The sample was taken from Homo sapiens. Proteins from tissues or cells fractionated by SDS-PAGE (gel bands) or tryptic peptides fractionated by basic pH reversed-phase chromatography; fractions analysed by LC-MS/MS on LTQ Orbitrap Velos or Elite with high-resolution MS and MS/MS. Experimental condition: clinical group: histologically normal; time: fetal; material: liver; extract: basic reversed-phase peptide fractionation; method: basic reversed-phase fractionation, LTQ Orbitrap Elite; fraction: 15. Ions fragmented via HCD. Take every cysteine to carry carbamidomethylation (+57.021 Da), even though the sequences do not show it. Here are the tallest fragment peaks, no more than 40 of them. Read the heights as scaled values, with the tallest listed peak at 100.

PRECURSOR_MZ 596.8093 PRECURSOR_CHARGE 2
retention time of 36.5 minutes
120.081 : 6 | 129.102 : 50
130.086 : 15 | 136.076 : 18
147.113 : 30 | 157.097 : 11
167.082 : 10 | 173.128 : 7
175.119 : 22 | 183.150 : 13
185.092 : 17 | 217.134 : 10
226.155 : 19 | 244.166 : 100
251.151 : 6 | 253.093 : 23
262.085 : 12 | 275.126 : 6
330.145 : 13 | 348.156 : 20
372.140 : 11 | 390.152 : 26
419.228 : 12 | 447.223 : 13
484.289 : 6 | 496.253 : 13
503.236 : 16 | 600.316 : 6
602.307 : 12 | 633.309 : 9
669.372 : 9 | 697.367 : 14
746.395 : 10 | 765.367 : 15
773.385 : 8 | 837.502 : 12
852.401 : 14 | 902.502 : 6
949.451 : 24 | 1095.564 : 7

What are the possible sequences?
PSYVLHHDPK (confidence 99%)

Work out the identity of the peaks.
m/z 129.102: y_1-H2O
m/z 130.086: y_1-NH3
m/z 136.076: imm. Y
m/z 147.113: y_1
m/z 157.097: a_2
m/z 167.082: b_2-H2O
m/z 185.092: b_2
m/z 226.155: y_2-H2O
m/z 244.166: y_2
m/z 251.151: int. LH
m/z 253.093: int. HD
m/z 275.126: int. HH
m/z 330.145: b_3-H2O
m/z 348.156: b_3
m/z 390.152: int. HHD
m/z 419.228: a_4
m/z 447.223: b_4
m/z 496.253: y_4
m/z 503.236: int. LHHD
m/z 633.309: y_5
m/z 669.372: a_6
m/z 697.367: b_6
m/z 746.395: y_6
m/z 949.451: b_8
m/z 1095.564: y_9